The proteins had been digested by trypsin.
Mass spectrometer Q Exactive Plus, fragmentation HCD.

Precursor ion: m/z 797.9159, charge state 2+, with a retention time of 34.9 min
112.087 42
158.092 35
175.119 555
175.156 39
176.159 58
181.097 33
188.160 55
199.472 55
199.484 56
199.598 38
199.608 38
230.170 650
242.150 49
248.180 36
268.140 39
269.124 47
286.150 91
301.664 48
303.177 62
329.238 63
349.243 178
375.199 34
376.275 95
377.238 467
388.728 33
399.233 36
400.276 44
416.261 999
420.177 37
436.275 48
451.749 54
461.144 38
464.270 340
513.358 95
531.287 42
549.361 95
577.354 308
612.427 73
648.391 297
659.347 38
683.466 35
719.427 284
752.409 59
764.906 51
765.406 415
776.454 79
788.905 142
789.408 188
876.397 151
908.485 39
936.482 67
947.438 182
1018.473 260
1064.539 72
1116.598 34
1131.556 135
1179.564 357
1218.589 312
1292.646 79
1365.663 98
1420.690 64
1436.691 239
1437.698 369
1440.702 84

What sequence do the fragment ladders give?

Precursor: m/z 797.9159; charge: 2+; neutral mass: 1593.817 Da.

Reading from the C-terminal end, the y series starts at water plus a proton (19.018):
y1 175.119: +156.101 = R
y2 303.177: +128.058 = Q
y3 416.261: +113.084 = L/I
y4 531.287: +115.026 = D
y? 659.347: +128.060 = tentatively Q, or A + G, order unknown
y? 876.397: +217.050 = tentatively C(+57.02) + G, order unknown
y? 947.438: +71.041 = A
y? 1018.473: +71.035 = A
y? 1131.556: +113.083 = L/I
y? 1218.589: +87.033 = S
Remaining mass between the last y ion and MH+: 376.24 = F with the terminal +229.16

b ions read from the N-terminal end; the starting point is a proton (1.007):
b1 377.238: +376.231 = F with the terminal +229.16
b2 464.270: +87.032 = S
b3 577.354: +113.084 = L/I
b4 648.391: +71.037 = A
b5 719.427: +71.036 = A
b6 776.454: +57.027 = G
b7 936.482: +160.028 = C(+57.02)
b? 1064.539: +128.057 = tentatively Q, or A + G, order unknown
b? 1179.564: +115.025 = D
b? 1292.646: +113.082 = L/I
What remains between the final b ion and the whole peptide (MH+, less water)? 284.17 = tentatively Q + R, order unknown

That gives [+229.1629]-FSLAAGC[+57.0215]<128.057>DLQR; these steps do not settle the rest. Mass does not tell L from I, so L stands for either.

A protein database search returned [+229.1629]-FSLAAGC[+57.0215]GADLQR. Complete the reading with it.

128.057: GA, 128.059 by calculation
Its calculated mass is 1593.814 Da, and the precursor gives 1593.817.

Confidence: near certain, 99%
What each peak is: [(112.087, "imm(R-NH3)"), (158.092, "y1-NH3"), (175.119, "y1"), (230.170, "whole tag"), (242.150, "int. LQ"), (286.150, "y2-NH3"), (303.177, "y2"), (349.243, "a1"), (377.238, "b1"), (399.233, "y3-NH3"), (416.261, "y3"), (436.275, "a2"), (464.270, "b2"), (531.287, "y4"), (549.361, "a3"), (577.354, "b3"), (648.391, "b4"), (659.347, "y6"), (719.427, "b5"), (776.454, "b6"), (788.905, "parent-H2O(2+)"), (789.408, "parent-H2O(2+) 13C"), (876.397, "y8"), (908.485, "a7"), (936.482, "b7"), (947.438, "y9"), (1018.473, "y10"), (1064.539, "b9"), (1131.556, "y11"), (1179.564, "b10"), (1218.589, "y12"), (1292.646, "b11")]